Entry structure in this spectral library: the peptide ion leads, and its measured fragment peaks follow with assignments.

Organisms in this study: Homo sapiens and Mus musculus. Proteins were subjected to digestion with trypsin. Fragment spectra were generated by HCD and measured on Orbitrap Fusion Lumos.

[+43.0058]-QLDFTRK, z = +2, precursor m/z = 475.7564
-----
144.077 → 22 a1+
147.113 → 9 y1+
172.072 → 56 b1+
178.053 → 5
178.279 → 4
197.129 → 7
214.155 → 5
223.108 → 14
240.135 → 34
268.130 → 5 b2-NH3+
276.169 → 16 y4++
285.156 → 7 b2+
303.214 → 7 y2+
333.683 → 7 y5++
337.151 → 9
355.162 → 9
381.201 → 6
383.157 → 15 b3-NH3+
390.225 → 6 y6++
404.262 → 23 y3+
423.236 → 12
436.736 → 4
445.249 → 38
445.741 → 63
454.254 → 13
458.238 → 7
467.244 → 90 parent-NH3++
486.253 → 20
499.243 → 11
533.320 → 4 y4-H2O+
534.304 → 5 y4-NH3+
538.263 → 13
551.331 → 77 y4+
648.349 → 8 y5-H2O+
649.332 → 5 y5-NH3+
651.346 → 15
666.358 → 100 y5+
779.441 → 99 y6+
787.373 → 4 b6-NH3+
805.384 → 5
-----
Estimated probability: 85%